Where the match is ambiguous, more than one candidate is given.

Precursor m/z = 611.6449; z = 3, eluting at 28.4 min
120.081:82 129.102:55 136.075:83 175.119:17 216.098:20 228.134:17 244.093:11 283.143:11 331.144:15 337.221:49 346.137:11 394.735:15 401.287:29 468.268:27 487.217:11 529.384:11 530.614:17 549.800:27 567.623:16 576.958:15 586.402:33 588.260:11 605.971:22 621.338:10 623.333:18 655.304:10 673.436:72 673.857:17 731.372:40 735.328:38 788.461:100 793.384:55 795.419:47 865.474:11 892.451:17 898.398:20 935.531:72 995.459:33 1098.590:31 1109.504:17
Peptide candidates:
#1 NEKDTFYFDSGKLLR [99%]
Modified residues: none
Elemental formula: C83H125N21O26
Calculated mass: 1831.9105 Da
Share of listed intensity explained: 76%
Cleavages seen: 12 of 14
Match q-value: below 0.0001
Peak annotations:
175.119 y1
401.287 y3
529.384 y4
586.402 y5
673.436 y6
337.221 y6++
788.461 y7
394.735 y7++
935.531 y8
468.268 y8++
1098.590 y9
549.800 y9++
623.333 y10++
673.857 y11++
731.372 y12++
795.419 y13++
530.614 y13+++
244.093 b2
487.217 b4
588.260 b5
735.328 b6
898.398 b7
216.098 a2
605.971 precursor-NH3+++
120.081 immonium F
136.075 immonium Y

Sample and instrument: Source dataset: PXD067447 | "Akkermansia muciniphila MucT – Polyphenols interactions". The biological material was derived from Akkermansia muciniphila ATCC BAA-835. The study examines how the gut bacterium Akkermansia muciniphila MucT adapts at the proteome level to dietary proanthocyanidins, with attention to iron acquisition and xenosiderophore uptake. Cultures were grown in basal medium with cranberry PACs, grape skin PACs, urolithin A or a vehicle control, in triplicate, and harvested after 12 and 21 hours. Conditions of this sample: strain: MucT (ATCC BAA-835); material: cells; medium: basal medium; treatment: vehicle control; time: 21 h. Protein digestion was performed with trypsin. Acquired on Orbitrap Exploris 480 with HCD.